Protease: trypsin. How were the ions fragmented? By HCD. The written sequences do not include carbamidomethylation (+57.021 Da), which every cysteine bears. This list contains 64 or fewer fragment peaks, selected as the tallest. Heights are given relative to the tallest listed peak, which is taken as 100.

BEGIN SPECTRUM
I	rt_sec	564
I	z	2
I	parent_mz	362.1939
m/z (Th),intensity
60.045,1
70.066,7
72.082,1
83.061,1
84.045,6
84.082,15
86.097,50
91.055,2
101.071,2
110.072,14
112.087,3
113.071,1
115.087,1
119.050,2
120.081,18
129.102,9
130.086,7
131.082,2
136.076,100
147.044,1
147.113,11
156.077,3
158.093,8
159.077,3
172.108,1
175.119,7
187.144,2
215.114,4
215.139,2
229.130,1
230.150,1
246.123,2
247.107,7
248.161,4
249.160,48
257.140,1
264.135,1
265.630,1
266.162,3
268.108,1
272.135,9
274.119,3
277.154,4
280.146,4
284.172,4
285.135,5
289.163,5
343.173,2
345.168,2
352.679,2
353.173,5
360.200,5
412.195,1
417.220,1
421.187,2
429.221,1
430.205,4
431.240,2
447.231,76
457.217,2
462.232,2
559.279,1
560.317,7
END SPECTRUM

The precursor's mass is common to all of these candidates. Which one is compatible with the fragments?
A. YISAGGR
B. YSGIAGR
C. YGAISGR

The peptide is YISAGGR (A). Ion types: b and y; matched: 6 for A, 2 for B and 2 for C.

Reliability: high, 99%
Ion assignments: S immonium (60.045), L/I immonium (86.097), R-NH3 immonium (112.087), int(SA-CO) (131.082), Y immonium (136.076), y1-NH3+ (158.093), int(SA) (159.077), y1+ (175.119), y2-NH3+ (215.114), a2+ (249.160), y3-NH3+ (272.135), b2+ (277.154), y3+ (289.163), y4-NH3+ (343.173), y4+ (360.200), y5-H2O+ (429.221), y5-NH3+ (430.205), y5+ (447.231), y6+ (560.317)